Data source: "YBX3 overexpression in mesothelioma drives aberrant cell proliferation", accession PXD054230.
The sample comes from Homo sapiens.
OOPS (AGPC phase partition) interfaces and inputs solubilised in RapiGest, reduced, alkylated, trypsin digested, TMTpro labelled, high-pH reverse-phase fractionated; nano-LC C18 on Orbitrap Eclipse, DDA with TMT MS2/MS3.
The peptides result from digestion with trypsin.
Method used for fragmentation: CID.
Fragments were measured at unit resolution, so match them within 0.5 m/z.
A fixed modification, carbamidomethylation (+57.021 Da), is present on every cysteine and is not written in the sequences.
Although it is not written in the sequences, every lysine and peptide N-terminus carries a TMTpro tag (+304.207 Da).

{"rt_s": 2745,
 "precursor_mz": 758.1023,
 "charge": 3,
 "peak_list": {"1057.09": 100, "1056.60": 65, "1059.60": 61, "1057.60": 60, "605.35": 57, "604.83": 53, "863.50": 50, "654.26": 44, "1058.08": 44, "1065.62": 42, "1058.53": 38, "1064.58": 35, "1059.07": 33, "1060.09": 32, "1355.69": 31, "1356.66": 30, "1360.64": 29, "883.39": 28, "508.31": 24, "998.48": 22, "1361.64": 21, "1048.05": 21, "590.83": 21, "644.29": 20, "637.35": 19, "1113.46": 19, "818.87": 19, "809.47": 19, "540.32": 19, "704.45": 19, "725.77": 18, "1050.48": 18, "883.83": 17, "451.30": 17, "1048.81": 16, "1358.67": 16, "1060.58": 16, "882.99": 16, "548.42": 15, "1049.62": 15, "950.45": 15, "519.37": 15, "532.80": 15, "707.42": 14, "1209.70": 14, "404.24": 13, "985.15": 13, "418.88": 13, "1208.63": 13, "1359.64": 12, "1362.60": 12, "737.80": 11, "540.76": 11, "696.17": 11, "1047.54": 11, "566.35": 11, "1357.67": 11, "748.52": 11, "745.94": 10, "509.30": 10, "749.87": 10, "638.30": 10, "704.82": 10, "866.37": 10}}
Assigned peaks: 404.24 = b1, 418.88 = b2++, 451.30 = y1, 508.31 = y2, 509.30 = y2 isotope, 532.80 = y7++, 540.32 = b4++, 605.35 = b5++, 637.35 = y3, 638.30 = y3 isotope, 809.47 = b9-H2O++, 866.37 = y5, 883.39 = b10++, 950.45 = b3 or y6-NH3, 1064.58 = y7, 1208.63 = b5
Possible peptides: {"VKNEEPTTQEGK": "99%"}
Mods: only the fixed ones
Formula: C80[13C]21H169N19[15N]6O32
Theoretical neutral mass: 2271.2892 Da
Error: -1.8 ppm
Intensity explained: 21%
Backbone bonds with an ion: 8 of 11
Source protein: Cytospin-B (SPECC1, Q5M775)
Residues: 451-462
Taxon: Homo sapiens
Precursor neutral mass: 2271.285 Da
Residues the ladder does not order: N3-E4, P6-T7, T8-Q9